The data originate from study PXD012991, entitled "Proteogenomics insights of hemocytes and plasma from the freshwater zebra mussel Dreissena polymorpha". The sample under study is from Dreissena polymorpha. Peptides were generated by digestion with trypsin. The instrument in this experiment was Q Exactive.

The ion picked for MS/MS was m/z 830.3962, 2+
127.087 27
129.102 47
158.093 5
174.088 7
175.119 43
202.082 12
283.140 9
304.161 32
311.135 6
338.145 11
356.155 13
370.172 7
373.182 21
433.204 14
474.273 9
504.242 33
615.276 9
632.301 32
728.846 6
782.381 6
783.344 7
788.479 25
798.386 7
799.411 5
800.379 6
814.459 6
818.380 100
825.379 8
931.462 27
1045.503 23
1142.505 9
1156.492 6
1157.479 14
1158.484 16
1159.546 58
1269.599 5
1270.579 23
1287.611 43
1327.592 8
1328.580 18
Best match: NSK[+43.0058]QNNIWQAEER
Assignment confidence: probable
Other possibilities: none
Formula: C68H106N24O25
Cleavages seen: 11 of 12
Protein match: Galectin (DPMN_130760, A0A9D4H5P5)
Residues: 232-244
Organism: Dreissena polymorpha
Observed mass: 1658.778 Da
Residues whose order the peaks leave open: N1-S2
Assignments: 175.119 y_1+, 304.161 y_2+, 433.204 y_3+, 504.242 y_4+, 632.301 y_5+, 818.380 y_6+, 931.462 y_7+, 1045.503 y_8+, 1159.546 y_9+, 1287.611 y_10+, 202.082 b_2+, 373.182 b_3+, 158.093 y_1-NH3+, 1269.599 y_10-H2O+, 1270.579 y_10-NH3+, 356.155 b_3-NH3+, 825.379 b_7-NH3+, 174.088 a_2+